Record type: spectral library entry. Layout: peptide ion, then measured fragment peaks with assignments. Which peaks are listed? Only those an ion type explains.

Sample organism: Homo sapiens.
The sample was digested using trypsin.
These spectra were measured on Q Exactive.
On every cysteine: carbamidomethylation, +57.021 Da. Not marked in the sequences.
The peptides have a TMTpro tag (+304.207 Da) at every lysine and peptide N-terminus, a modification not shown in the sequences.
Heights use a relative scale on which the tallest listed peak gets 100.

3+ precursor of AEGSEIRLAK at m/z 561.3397
305.213,15 (tag ion)
376.250,15 (b1)
451.319,25 (y1)
452.816,53 (y5++)
477.298,2 (a2)
505.292,17 (b2)
522.355,26 (y2)
524.289,7 (b7++)
631.335,5 (b4-H2O)
635.440,22 (y3)
649.347,12 (b4)
750.391,8 (a5)
778.388,100 (b5)
891.468,6 (b6)
1030.542,12 (b7-NH3)
Match confidence: 99%

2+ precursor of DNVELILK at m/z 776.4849
305.213,21 (tag ion)
420.236,32 (b1)
451.322,82 (y1)
534.282,29 (b2)
564.404,80 (y2)
605.353,10 (a3)
633.350,25 (b3)
677.487,50 (y3)
762.394,49 (b4)
875.478,100 (b5)
919.614,36 (y5)
988.561,87 (b6)
1101.646,96 (b7)
Match confidence: 98%

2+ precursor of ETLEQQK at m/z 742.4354
305.215,40 (tag ion)
434.257,86 (b1)
451.320,100 (y1)
535.306,31 (b2)
579.378,40 (y2)
648.388,42 (b3)
707.435,48 (y3)
777.430,61 (b4)
836.478,64 (y4)
905.487,55 (b5)
949.560,36 (y5)
1033.551,52 (b6)
Match confidence: 99%